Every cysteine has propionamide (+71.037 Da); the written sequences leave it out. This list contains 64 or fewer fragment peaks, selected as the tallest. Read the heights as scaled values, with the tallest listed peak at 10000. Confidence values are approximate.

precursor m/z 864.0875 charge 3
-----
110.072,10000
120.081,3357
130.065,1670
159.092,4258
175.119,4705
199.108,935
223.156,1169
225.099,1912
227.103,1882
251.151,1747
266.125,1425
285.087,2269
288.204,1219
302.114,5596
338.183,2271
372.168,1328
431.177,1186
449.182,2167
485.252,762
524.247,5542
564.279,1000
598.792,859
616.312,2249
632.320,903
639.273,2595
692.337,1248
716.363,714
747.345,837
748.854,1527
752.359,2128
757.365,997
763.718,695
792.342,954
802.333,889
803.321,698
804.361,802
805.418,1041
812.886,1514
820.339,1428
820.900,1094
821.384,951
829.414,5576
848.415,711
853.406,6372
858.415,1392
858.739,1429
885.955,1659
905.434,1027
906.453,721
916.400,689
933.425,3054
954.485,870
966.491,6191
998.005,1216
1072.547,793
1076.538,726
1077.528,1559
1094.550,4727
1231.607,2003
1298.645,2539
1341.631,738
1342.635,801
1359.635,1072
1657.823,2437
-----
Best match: WDFFSHLPESLHQLTIDFSDR
Estimated probability: 99%
Other contenders: none in contention
Precursor error: +4.6 ppm
Explained peaks: 110.072 Imm-H; 120.081 Imm-F; 159.092 Imm-W; 175.119 y_1; 199.108 PE-CO internal; 223.156 HL-CO internal; 225.099 SH internal; 227.103 PE internal; 251.151 HL internal; 266.125 HQ internal; 302.114 b_2; 338.183 SHL internal; 372.168 FSH internal; 449.182 b_3; 485.252 FSHL internal; 524.247 y_4; 564.279 PESLH internal; 616.312 y_10++; 639.273 y_5; 692.337 PESLHQ internal; 716.363 y_12++; 748.854 b_12++; 752.359 y_6; 763.718 y_19+++; 792.342 a_6; 802.333 b_6-H2O; 804.361 b_13-NH3++; 812.886 b_13++; 820.339 b_6; 820.900 y_14-NH3++; 829.414 y_14++; 853.406 y_7; 858.415 precursor-NH3+++; 885.955 y_15++; 905.434 a_7; 933.425 b_7; 954.485 y_16++; 966.491 y_8; 998.005 y_17++; 1076.538 y_9-H2O; 1077.528 y_9-NH3; 1094.550 y_9; 1231.607 y_10; 1341.631 b_11-H2O; 1342.635 b_11-H2O isotope; 1359.635 b_11; 1657.823 y_14

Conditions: The peptides result from digestion with trypsin. These spectra were measured on Q Exactive.